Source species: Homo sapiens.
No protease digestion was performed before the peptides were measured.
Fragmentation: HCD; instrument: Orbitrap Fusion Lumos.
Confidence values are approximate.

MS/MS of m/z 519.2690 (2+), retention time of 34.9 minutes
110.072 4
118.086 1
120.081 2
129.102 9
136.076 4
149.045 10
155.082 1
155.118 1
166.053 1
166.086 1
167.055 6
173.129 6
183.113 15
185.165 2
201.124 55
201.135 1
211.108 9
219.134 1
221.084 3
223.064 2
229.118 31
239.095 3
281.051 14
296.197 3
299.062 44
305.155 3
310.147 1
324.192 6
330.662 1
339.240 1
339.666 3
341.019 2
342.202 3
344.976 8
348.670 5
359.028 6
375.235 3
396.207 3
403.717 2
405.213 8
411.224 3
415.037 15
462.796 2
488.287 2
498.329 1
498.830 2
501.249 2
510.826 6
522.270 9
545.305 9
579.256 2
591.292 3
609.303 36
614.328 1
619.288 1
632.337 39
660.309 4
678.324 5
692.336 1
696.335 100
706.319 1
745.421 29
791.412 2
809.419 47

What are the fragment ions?
118.086,y1 +V
219.134,y2 +T
375.235,y3 +R
522.270,y4 +M[+15.9949]
609.303,y5 +S
305.155,y5++
696.335,y6 +S
348.670,y6++
809.419,y7 +I
405.213,y7++
229.118,b2 +EV
342.202,b3 +I
545.305,y5-CH4SO
591.292,y5-H2O
632.337,y6-CH4SO
678.324,y6-H2O
339.666,y6-H2O++
745.421,y7-CH4SO
791.412,y7-H2O
396.207,y7-H2O++
211.108,b2-H2O
324.192,b3-H2O
411.224,b4-H2O
201.124,a2

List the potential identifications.
EVISSM[+15.9949]RTV 99%